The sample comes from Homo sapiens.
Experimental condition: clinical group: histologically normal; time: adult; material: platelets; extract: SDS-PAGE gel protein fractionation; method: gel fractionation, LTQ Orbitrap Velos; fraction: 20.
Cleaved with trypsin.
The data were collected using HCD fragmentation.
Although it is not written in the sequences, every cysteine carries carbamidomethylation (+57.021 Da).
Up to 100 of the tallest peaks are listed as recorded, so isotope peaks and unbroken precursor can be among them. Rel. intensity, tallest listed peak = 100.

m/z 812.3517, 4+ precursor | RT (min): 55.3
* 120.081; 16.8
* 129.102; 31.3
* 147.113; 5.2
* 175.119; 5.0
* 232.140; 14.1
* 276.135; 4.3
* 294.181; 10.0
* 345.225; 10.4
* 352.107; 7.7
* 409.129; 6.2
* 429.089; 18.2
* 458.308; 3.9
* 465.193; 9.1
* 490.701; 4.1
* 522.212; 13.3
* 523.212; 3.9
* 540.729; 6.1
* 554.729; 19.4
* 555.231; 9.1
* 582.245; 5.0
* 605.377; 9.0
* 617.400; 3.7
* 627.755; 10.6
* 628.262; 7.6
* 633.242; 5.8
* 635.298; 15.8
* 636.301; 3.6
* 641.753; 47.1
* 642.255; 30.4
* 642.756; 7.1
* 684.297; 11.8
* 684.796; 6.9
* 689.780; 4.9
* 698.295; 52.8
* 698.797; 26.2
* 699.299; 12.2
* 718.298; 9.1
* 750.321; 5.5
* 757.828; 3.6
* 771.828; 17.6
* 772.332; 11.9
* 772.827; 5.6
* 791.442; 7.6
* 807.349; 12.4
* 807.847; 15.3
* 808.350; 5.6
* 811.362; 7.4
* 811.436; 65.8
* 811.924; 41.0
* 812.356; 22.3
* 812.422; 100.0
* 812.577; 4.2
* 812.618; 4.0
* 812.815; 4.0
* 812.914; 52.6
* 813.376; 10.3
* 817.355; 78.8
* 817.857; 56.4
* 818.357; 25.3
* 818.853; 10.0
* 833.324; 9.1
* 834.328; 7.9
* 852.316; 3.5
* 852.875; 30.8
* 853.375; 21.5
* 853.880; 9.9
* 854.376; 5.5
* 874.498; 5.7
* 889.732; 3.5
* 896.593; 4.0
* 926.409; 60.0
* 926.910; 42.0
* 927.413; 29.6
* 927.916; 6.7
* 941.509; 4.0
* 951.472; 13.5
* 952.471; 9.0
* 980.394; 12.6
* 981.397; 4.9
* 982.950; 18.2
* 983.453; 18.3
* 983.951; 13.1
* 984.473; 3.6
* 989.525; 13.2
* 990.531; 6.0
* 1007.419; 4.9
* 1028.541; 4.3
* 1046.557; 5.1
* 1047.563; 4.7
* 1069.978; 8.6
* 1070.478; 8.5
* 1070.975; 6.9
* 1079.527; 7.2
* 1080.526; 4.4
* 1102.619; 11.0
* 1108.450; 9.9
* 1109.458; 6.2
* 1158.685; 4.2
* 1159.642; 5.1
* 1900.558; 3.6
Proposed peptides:
* [+43.0058]-KYCEHDFQMLFAPCCHQCGEFIIGR, confident, 99%
Mods: carbamylation on the N-terminus
Mass error: +0.5 ppm
Backbone bonds with an ion: 12 of 24
Source protein: LIM and senescent cell antigen-like-containing domain protein 1 (LIMS1, P48059)
Protein positions: 57-81
Organism: Homo sapiens
What each peak is: y13^2+ 817.355, y15^2+ 926.409, y13^2+ isotope 817.857, b10^2+ 698.295, b9^2+ 641.753, y15^2+ isotope 926.910, y14^2+ 852.875, b9^2+ isotope 642.255, y15^2+ 2nd isotope 927.413, b10^2+ isotope 698.797, y13^2+ 2nd isotope 818.357, precursor^4+ 812.356, y14^2+ isotope 853.375, y16^2+ isotope 983.453, y16^2+ 982.950, b11^2+ 771.828, imm. F 120.081, precursor-H2O^4+ 807.847, y2 232.140, y8 951.472, y16^2+ 2nd isotope 983.951, b12^2+ 807.349, b10^2+ 2nd isotope 699.299, b11^2+ isotope 772.332, y3 345.225, y13^2+ 3rd isotope 818.853, y14^2+ 2nd isotope 853.880, y5 605.377, y8 isotope 952.471, y7 791.442, y9 1079.527, b9^2+ 2nd isotope 642.756, y15^2+ 3rd isotope 927.916, b9-NH3^2+ 633.242, b11^2+ 2nd isotope 772.827, y14^2+ 3rd isotope 854.376, y1 175.119, b10-NH3^2+ 689.780, y9 isotope 1080.526, FQ internal 276.135, y4 458.308